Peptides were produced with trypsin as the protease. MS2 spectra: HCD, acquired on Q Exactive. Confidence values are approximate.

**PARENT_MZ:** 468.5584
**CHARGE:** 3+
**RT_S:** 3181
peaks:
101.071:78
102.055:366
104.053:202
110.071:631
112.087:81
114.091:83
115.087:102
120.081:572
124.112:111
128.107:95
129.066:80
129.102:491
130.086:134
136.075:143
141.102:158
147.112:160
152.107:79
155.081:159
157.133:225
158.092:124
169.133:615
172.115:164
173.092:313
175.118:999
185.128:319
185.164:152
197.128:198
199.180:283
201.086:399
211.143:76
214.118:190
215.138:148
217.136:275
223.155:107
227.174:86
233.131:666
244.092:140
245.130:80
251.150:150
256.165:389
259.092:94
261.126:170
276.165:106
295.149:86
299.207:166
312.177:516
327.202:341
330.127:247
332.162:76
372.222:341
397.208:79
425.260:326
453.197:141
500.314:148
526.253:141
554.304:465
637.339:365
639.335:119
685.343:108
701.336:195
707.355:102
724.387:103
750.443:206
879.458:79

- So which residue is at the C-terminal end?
  Arginine, written R.

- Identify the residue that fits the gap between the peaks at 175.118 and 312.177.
  That is a gap of 137.059, so it matches histidine (H) (residue mass 137.059).

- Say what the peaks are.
  175.12 y1
312.18 y2
425.26 y3
554.30 y4
701.34 y5
261.13 b2
332.16 b3
158.09 y1-NH3
295.15 y2-NH3
637.34 y5-CH4SO
197.13 b2-CH4SO
397.21 b4-CH4SO
526.25 b5-CH4SO
639.34 b6-CH4SO
233.13 a2
330.13 internal-AEE
102.06 E immonium
104.05 M immonium
110.07 H immonium
112.09 R-NH3 immonium

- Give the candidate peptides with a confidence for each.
  M(ox)IAEEIM(ox)EIHR
Probability correct: 99%
Probably mixed in: LAAAILGGVDQIHIKPGAK (4+), giving y1 147.11, b2 185.13, b3 256.17, b4 327.20, y4 372.22, y5 500.31